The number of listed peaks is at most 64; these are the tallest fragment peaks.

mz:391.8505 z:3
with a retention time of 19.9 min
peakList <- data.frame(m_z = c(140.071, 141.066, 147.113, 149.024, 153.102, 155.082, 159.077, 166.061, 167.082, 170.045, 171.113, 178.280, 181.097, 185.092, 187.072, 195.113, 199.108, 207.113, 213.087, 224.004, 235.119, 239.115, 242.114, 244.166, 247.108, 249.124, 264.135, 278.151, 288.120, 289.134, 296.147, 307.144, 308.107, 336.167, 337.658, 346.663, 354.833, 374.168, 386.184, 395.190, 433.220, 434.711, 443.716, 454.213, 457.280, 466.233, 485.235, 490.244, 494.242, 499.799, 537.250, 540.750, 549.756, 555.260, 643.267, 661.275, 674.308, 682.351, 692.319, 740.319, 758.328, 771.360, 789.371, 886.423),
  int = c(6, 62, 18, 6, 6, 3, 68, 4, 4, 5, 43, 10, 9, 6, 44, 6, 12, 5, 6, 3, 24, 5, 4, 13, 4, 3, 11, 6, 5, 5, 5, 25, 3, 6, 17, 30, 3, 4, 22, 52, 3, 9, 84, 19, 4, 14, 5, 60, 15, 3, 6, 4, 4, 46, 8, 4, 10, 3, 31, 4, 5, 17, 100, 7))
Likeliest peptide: GETPPHTFC[+57.0215]K [high, 99%]
Molecular formula: C51H76N14O16S
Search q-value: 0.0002
Peak labels:
- 147.113: y_1 +K
- 307.144: y_2 +C[+57.0215]
- 454.213: y_3 +F
- 555.260: y_4 +T
- 692.319: y_5 +H
- 346.663: y_5²⁺
- 789.371: y_6 +P
- 395.190: y_6²⁺
- 886.423: y_7 +P
- 443.716: y_7²⁺
- 296.147: y_7³⁺
- 494.242: y_8²⁺ +T
- 187.072: b_2 +GE
- 288.120: b_3 +T
- 289.134: y_2-H2O
- 537.250: y_4-H2O
- 674.308: y_5-H2O
- 337.658: y_5-H2O²⁺
- 771.360: y_6-H2O
- 386.184: y_6-H2O²⁺
- 434.711: y_7-H2O²⁺
- 485.235: y_8-H2O²⁺
- 549.756: y_9-H2O²⁺
- 159.077: a_2
- 171.113: int. TP-CO
- 181.097: int. TP-H2O
- 195.113: int. PP
- 199.108: int. TP
- 235.119: int. PH
- 239.115: int. HT
- 249.124: int. TF
- 308.107: int. FC[+57.0215]
- 336.167: int. PHT
- 433.220: int. TPPH
- 643.267: int. PHTFC[+57.0215]
- 740.319: int. PPHTFC[+57.0215]

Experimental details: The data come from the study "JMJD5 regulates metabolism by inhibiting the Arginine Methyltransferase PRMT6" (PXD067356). Organisms in this study: Homo sapiens and Mus musculus. The sample: genotype: JMJD5 wild type. The protease used was trypsin. Instrument: Orbitrap Fusion Lumos (fragmentation by HCD).